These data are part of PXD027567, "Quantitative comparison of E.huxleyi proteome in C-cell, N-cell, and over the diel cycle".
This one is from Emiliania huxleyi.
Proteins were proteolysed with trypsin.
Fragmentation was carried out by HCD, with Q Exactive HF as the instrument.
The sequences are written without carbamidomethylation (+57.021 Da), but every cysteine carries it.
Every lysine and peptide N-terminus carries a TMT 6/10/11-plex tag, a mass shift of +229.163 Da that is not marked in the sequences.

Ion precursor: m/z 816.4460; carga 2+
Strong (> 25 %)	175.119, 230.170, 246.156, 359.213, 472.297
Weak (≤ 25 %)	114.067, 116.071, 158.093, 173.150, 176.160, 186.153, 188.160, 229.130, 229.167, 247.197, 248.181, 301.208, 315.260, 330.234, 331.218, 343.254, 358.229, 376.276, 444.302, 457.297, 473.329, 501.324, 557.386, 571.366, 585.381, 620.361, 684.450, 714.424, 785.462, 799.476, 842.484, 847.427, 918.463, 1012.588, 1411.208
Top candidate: ELIEAGVASTADAR
Estimated confidence: almost certain
PTMs: only the fixed ones | Chemical formula: C66[13C]4H119N18[15N]O25 | Calculated monoisotopic mass: 1630.8729 Da | Intensity explained: 73% | Cleavages seen: 9 of 13 | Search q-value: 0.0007 | Observed mass: 1630.877 Da | Order not fixed by the main ion series: V7-A8, S9-D12
Peak identities: 175.119 y1+, 246.156 y2+, 847.427 y9+, 918.463 y10+, 359.213 b1+, 472.297 b2+, 585.381 b3+, 714.424 b4+, 785.462 b5+, 842.484 b6+, 1012.588 b8+, 158.093 y1-NH3+, 229.130 y2-NH3+, 331.218 a1+, 444.302 a2+, 557.386 a3+, 230.170 tag ion